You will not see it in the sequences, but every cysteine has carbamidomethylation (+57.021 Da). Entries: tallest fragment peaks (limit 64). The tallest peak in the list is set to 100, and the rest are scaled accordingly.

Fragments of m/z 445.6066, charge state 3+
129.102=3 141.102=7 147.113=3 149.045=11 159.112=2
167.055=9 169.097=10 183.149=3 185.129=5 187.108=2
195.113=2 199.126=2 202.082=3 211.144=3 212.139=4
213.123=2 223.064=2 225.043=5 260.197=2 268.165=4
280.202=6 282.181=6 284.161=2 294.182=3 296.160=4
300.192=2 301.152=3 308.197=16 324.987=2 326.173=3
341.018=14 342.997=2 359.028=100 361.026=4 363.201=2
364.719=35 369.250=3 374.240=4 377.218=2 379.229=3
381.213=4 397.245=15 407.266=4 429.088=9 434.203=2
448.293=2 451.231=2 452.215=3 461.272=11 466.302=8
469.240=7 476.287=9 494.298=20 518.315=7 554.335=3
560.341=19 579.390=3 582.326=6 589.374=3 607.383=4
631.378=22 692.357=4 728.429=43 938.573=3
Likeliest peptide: VSLPPIPAVSNIK, probability 0.99
Modifications: none
Formula: C62H107N15O17
Theoretical neutral mass: 1333.7969 Da
Error: +0.8 ppm
Intensity explained: 56%
Bonds covered: 11 of 12
Source protein: Ubiquitin-associated protein 1 (UBAP1, Q9NZ09)
Protein positions: 252-264
Observed mass: 1333.798 Da
Residues the ladder does not order: V1-S2
Identified fragments: y1+ +K at 147.113 | y2+ +I at 260.197 | y3+ +N at 374.240 | y4+ +S at 461.272 | y5+ +V at 560.341 | y6+ +A at 631.378 | y7+ +P at 728.429 | y7++ at 364.719 | y9+ +PI at 938.573 | y10++ +P at 518.315 | b2+ +VS at 187.108 | b3+ +L at 300.192 | b4+ +P at 397.245 | b5+ +P at 494.298 | b6+ +I at 607.383 | y1-H2O+ at 129.102 | b2-H2O+ at 169.097 | b3-H2O+ at 282.181 | b5-H2O+ at 476.287 | b6-H2O+ at 589.374 | a2+ at 159.112 | a4+ at 369.250 | a5+ at 466.302 | a6+ at 579.390 | internal LP-CO at 183.149 | internal PP at 195.113 | internal SN at 202.082 | internal LP at 211.144 | internal PAV at 268.165 | internal VSN at 301.152 | internal LPP at 308.197 | internal PAVSN at 469.240 | internal PAVSNI at 582.326

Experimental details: Species of origin: Homo sapiens. Proteolysis: trypsin. Peptides were fragmented with HCD.